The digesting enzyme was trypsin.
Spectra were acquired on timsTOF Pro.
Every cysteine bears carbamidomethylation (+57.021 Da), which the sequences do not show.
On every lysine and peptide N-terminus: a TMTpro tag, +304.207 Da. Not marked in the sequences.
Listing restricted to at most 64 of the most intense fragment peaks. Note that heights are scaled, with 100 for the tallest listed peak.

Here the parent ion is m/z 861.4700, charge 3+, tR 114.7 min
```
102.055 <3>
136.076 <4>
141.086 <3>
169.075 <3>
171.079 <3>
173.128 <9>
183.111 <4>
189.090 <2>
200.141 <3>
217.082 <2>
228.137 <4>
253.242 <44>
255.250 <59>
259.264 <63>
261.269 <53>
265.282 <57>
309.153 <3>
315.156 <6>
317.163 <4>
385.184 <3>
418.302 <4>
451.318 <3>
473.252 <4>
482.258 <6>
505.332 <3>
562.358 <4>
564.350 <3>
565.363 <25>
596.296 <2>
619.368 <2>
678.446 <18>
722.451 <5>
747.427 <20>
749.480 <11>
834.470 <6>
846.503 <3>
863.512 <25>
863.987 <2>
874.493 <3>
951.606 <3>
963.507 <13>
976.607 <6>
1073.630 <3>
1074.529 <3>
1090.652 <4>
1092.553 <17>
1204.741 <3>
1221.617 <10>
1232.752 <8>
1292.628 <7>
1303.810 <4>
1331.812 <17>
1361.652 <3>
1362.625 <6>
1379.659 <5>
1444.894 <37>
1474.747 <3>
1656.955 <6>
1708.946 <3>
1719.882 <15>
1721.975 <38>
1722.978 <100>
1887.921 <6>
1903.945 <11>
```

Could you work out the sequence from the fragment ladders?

Taking the precursor at m/z 861.4700 with its charge of 3+, we get a neutral mass of 2581.388 Da.

Start at 19.018 (water plus a proton) and follow the y series from the C-terminus:
y1 451.318: +432.300 = K(+304.21)
y2 565.363: +114.045 = N
y3 678.446: +113.083 = L/I
y4 749.480: +71.034 = A
y5 863.512: +114.032 = N
y6 976.607: +113.095 = L/I
y7 1090.652: +114.045 = N
End of the y ladder to MH+: 1491.74 = an unassigned stretch

Series: b; read from: N-terminus; start: a proton (1.007):
b1 418.302: +417.295 = L/I with the terminal +304.21
b2 505.332: +87.030 = S
b3 562.358: +57.026 = G
b4 619.368: +57.010 = G
b5 747.427: +128.059 = Q
b6 834.470: +87.043 = S
b7 963.507: +129.037 = E
b8 1092.553: +129.046 = E
b10 1292.628: +200.075 = a gap that fits A + E (order open)
b11 1379.659: +87.031 = S
b 1719.882: +340.223 = an unassigned stretch

From b 1379.659, y 1090.652 and the neutral mass: 113.09 = L/I

The steps fix LSGGQSEE<200.075>SLNLNALNK, where a mass stands for residues that they leave open. L = Leu or Ile.

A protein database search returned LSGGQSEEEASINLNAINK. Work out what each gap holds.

EA accounts for the 200.075 gap (calc. 200.080).
Peptide mass: 2581.384 Da (calculated).

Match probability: 0.99
Peak annotations:
102.055	imm E
418.302	b1
451.318	y1
505.332	b2
562.358	b3
565.363	y2
619.368	b4
678.446	y3
747.427	b5
749.480	y4
834.470	b6
846.503	y5-NH3
863.512	y5
963.507	b7
976.607	y6
1073.630	y7-NH3
1074.529	b8-H2O
1090.652	y7
1092.553	b8
1292.628	b10
1361.652	b11-H2O
1362.625	b11-NH3
1379.659	b11
1474.747	b12-H2O
1719.882	b14
1887.921	b16-NH3